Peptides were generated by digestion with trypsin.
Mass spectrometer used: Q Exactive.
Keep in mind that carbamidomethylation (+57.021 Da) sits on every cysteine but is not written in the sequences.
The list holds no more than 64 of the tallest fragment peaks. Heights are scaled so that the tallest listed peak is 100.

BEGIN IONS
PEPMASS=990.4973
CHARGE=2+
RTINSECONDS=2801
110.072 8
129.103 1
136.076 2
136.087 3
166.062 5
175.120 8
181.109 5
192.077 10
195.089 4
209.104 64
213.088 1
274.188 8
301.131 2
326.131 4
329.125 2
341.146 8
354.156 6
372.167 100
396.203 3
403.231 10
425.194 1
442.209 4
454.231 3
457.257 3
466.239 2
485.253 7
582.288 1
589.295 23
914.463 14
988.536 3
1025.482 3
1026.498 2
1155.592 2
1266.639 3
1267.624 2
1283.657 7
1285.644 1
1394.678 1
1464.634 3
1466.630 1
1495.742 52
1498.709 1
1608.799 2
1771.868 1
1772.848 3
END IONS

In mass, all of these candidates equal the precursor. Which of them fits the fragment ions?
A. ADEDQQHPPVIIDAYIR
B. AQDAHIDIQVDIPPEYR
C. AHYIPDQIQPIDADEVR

It is C, AHYIPDQIQPIDADEVR. The number of matched b and y ions is 1 for A, 1 for B and 14 for C.

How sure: secure
Annotation:
175.12 → y1
274.19 → y2
403.23 → y3
589.30 → y5
914.46 → y8
1155.59 → y10
1283.66 → y11
1495.74 → y13
1608.80 → y14
1771.87 → y15
209.10 → b2
372.17 → b3
485.25 → b4
582.29 → b10 2+
1025.48 → y9-NH3
1266.64 → y11-NH3
354.16 → b3-H2O
181.11 → a2
457.26 → a4
213.09 → int PD
301.13 → int HY
341.15 → int PDQ
454.23 → int IPDQ
110.07 → imm H
136.08 → imm Y